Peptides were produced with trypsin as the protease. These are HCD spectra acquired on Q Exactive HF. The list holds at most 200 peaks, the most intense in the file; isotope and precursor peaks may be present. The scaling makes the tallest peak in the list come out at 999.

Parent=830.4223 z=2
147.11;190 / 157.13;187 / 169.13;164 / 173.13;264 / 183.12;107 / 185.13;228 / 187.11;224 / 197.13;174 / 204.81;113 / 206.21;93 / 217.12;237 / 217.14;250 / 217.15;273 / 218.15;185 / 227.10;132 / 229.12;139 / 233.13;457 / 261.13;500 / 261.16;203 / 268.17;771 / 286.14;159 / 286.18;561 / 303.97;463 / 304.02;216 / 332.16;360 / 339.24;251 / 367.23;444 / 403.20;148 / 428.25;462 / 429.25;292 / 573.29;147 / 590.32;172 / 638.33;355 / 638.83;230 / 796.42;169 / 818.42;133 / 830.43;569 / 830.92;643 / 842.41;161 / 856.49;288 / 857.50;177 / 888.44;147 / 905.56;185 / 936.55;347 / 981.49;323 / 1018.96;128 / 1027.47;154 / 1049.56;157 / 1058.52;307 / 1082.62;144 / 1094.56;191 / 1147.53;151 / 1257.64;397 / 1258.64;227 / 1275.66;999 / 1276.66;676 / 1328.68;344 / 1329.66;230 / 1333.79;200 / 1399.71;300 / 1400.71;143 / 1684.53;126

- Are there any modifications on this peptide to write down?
  Yes, specifically oxidation on M1.

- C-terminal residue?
  Aspartate (D).

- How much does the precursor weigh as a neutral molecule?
  It comes to 1658.830 Da, via (m/z − 1.00728) × 2.

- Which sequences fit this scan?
  M[Oxidation]LAAYLYEVSQLKD
Reliability: 99%

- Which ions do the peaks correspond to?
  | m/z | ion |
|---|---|
| 590.32 | y(5) |
| 818.42 | y(7) |
| 981.49 | y(8) |
| 1094.56 | y(9) |
| 1257.64 | y(10) |
| 1328.68 | y(11) |
| 1399.71 | y(12) |
| 261.13 | b(2) |
| 332.16 | b(3) |
| 403.20 | b(4) |
| 842.41 | b(7) |
| 573.29 | y(5)-NH3 |
| 197.13 | b(2)-CH4SO |
| 268.17 | b(3)-CH4SO |
| 233.13 | a(2) |
| 428.25 | internal-VSQL |
| 1258.64 | y(10) isotope |
| 1400.71 | y(12) isotope |